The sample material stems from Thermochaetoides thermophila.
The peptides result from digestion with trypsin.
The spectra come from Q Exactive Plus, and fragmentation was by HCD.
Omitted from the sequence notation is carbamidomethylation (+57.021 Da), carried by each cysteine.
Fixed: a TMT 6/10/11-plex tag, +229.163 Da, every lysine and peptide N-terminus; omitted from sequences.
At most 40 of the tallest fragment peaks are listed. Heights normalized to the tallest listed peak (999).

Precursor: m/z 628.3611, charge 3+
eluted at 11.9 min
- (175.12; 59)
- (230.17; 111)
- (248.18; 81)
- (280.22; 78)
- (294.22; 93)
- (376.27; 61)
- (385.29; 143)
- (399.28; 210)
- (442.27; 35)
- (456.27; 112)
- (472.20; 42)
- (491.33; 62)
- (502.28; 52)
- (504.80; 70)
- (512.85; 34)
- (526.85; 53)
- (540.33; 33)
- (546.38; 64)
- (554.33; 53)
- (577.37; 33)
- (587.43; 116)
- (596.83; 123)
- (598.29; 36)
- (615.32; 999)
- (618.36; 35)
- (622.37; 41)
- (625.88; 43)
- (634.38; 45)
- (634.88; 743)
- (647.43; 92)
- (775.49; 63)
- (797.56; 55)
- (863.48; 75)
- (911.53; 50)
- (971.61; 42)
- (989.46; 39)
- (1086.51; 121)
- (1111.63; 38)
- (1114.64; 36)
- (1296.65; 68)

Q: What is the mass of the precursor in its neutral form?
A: 1882.061 Da. Working: subtract the proton mass 1.00728 from the m/z, then multiply by 3.

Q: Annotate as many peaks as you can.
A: 175.12 y(1) +R | 615.32 y(6) | 989.46 y(10) | 1086.51 y(11) +P | 1296.65 y(13) +PL | 587.43 b(1) +K | 294.22 b(1)^2 | 797.56 b(3) +PL | 399.28 b(3)^2 | 491.33 b(5)^2 +PS | 526.85 b(6)^2 +A | 577.37 b(7)^2 +T | 634.88 b(8)^2 +D | 598.29 y(6)-17 | 625.88 b(8)-18^2 | 472.20 internal PSATD | 230.17 whole tag

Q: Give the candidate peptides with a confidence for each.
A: KPLPSATDPGTGQR
Probability correct: 0.99

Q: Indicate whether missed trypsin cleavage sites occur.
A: The peptide contains none.

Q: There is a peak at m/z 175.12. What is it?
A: Assignment for m/z 175.12: y(1), i.e. the last residue (R), charge 1+.

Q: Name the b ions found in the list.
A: b1, b3, b5, b6, b7 and b8.

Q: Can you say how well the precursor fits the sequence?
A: The calculated m/z equals 628.3632; accordingly, the error equals -3.4 ppm.